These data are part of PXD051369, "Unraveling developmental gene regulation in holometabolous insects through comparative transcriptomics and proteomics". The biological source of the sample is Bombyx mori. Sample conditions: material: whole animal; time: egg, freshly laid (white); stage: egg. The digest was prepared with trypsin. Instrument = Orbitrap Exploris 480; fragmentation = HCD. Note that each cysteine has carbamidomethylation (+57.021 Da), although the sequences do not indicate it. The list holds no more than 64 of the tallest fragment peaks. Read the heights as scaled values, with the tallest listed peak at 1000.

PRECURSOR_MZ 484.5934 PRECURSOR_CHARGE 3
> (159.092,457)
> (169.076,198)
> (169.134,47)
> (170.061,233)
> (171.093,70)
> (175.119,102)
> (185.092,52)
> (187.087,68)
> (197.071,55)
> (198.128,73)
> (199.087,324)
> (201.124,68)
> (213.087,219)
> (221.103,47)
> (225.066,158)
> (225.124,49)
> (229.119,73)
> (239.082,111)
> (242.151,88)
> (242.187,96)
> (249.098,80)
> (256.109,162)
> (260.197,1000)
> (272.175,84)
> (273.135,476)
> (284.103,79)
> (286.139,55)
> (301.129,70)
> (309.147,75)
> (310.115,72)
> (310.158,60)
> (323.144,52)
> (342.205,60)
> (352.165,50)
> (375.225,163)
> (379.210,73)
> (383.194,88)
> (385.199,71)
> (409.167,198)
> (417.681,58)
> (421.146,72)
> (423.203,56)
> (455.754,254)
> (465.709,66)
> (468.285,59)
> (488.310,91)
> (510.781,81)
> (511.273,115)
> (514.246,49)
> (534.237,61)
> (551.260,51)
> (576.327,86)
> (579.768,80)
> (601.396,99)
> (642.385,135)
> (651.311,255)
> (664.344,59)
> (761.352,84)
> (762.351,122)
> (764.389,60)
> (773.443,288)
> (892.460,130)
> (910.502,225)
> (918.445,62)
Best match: NWLQHGDLLDLK
ID confidence: 99%
Mods: none | Error: +1.0 ppm | Backbone bonds with an ion: 7 of 11 | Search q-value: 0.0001 | Protein match: Uncharacterized protein (A0A8R1WLM5) | Observed mass: 1450.758 Da | Residues the ladder does not order: N1-W2, L3-Q4, G6-D7, L11-K12
Assigned peaks:
m/z 159.09: Imm-W
m/z 201.12: int(DL-28)
m/z 229.12: int(DL)
m/z 242.15: int(LQ)
m/z 242.19: y2-18
m/z 260.20: y2
m/z 273.14: a2
m/z 284.10: b2-17
m/z 286.14: int(GDL)
m/z 301.13: b2
m/z 310.12: int(HGD)
m/z 342.21: int(DLL)
m/z 375.23: y3
m/z 379.21: int(LQH)
m/z 417.68: b7-17^2+
m/z 423.20: int(HGDL)
m/z 455.75: y8^2+
m/z 488.31: y4
m/z 510.78: y9-18^2+
m/z 511.27: y9-17^2+
m/z 576.33: y10^2+
m/z 601.40: y5
m/z 773.44: y7
m/z 910.50: y8